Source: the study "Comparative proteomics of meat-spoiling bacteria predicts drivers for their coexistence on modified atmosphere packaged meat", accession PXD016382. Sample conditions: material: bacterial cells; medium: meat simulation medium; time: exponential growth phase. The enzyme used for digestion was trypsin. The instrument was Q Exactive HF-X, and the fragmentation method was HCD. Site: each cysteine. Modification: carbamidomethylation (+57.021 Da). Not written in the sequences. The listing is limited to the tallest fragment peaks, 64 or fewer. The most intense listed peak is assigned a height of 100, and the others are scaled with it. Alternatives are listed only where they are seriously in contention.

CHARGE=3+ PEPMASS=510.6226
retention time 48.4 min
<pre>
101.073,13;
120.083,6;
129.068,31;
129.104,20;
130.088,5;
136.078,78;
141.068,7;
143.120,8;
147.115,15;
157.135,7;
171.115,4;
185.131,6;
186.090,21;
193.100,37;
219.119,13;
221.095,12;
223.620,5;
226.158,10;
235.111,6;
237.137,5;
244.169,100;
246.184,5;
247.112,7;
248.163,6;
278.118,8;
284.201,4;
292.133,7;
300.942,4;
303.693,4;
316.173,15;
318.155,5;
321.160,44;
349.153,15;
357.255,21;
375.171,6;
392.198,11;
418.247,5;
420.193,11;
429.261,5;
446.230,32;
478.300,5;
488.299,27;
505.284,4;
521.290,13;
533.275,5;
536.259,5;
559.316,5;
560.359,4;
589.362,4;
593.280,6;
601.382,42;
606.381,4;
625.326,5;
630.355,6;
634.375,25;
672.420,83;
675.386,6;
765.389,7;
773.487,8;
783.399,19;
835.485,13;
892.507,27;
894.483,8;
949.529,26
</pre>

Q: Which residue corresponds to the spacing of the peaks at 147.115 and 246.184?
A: Spacing 99.069 -> valine (V), residue mass 99.068.

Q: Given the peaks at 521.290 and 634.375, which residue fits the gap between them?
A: The residue matching the gap of 113.085 is leucine or isoleucine (L/I), residue mass 113.084.

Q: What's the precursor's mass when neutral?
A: Result 1528.846 Da; calc: (m/z − 1.00728) × 3.

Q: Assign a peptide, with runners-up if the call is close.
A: VHLGNLLGTSYEVK, probability 99%

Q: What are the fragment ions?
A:
147.115: y1
246.184: y2
625.326: y5
783.399: y7
505.284: y9^2
237.137: b2
521.290: b5
634.375: b6
129.104: y1-H2O
130.088: y1-NH3
765.389: y7-H2O
606.381: a6
136.078: imm(Y)
Probable co-eluting peptide: AGGYAIMLPK (2+, m/z 510.79): b2 129.068, b3 186.090, y2 244.169, b4 349.153, y3 357.255, b5 420.193, y4 488.299, b6 533.275, y5 601.382, y6 672.420, y7 835.485, y8 892.507, y9 949.529